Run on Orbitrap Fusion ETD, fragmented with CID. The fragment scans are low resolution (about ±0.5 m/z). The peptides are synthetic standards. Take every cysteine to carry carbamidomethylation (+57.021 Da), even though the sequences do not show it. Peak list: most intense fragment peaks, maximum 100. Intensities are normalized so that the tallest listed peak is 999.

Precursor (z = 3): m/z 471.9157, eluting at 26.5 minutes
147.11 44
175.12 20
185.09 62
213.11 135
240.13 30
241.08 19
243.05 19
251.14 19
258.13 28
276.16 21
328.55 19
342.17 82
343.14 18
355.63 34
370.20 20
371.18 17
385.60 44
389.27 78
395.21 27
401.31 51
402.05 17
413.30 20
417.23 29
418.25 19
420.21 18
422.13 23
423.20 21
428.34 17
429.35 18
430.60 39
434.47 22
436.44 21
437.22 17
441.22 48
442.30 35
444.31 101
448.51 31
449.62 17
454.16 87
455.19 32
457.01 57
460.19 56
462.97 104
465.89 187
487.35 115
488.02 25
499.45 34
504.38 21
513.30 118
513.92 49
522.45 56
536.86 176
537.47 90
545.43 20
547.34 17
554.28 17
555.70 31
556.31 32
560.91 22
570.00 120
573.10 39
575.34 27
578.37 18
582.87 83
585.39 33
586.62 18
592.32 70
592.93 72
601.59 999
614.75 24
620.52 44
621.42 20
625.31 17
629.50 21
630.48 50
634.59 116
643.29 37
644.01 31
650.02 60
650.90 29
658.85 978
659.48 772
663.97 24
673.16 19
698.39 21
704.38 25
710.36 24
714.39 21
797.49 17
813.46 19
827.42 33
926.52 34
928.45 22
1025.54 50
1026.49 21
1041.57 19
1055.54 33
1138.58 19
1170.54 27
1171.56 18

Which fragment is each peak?
- 147.11: y1 +K
- 276.16: y2 +E
- 389.27: y3 +L
- 575.34: y5 +GE
- 704.38: y6 +E
- 487.35: y8(2+) +LR
- 536.86: y9(2+) +V
- 601.59: y10(2+) +E
- 658.85: y11(2+) +D
- 213.11: b2 +PD
- 342.17: b3 +E
- 441.22: b4 +V
- 710.36: b6 +LR
- 1025.54: b9 +EGE
- 513.30: b9(2+)
- 570.00: b10(2+) +L
- 634.59: b11(2+) +E
- 258.13: y2-H2O
- 185.09: a2
- 465.89: p-H2O(3+)
- 1026.49: b9 isotope

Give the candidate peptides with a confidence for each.
- PDEVLREGELEK (confidence 99%)

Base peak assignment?
Peak at m/z 601.59, assigned y10(2+): the last 10 residues (EVLREGELEK), charge 2+.

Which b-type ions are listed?
b2, b3, b4, b6, b9, b10 and b11.

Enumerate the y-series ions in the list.
y1, y2, y3, y5, y6, y8, y9, y10 and y11.

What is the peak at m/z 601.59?
m/z 601.59 corresponds to y10(2+), i.e. the last 10 residues (EVLREGELEK), charge 2+.